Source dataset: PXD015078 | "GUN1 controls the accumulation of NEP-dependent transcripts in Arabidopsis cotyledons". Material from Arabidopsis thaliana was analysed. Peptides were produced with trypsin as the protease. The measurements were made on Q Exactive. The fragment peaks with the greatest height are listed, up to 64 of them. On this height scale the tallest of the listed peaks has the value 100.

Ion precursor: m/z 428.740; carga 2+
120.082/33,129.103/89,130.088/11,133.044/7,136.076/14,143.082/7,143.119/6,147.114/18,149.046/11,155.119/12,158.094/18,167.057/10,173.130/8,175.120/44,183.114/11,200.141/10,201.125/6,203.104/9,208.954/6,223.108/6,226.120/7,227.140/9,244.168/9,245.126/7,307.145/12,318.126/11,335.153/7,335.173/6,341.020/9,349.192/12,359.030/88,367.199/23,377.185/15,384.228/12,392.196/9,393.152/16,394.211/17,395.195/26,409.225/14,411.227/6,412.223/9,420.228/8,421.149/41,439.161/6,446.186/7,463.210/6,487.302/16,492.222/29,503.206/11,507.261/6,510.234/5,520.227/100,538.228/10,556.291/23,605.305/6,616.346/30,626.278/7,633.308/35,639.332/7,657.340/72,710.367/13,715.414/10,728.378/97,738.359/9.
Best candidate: KATFFSR
Posterior probability: 99%
Elemental formula: C40H61N11O10
Order not fixed by the main ion series: F5-S6
Ion assignments: 175.120 (y1); 409.225 (y3); 556.291 (y4); 657.340 (y5); 728.378 (y6); 200.141 (b2); 158.094 (y1-NH3); 245.126 (y2-NH3); 392.196 (y3-NH3); 639.332 (y5-H2O); 710.367 (y6-H2O); 183.114 (b2-NH3); 420.228 (p-NH3 2+); 120.082 (Imm-F)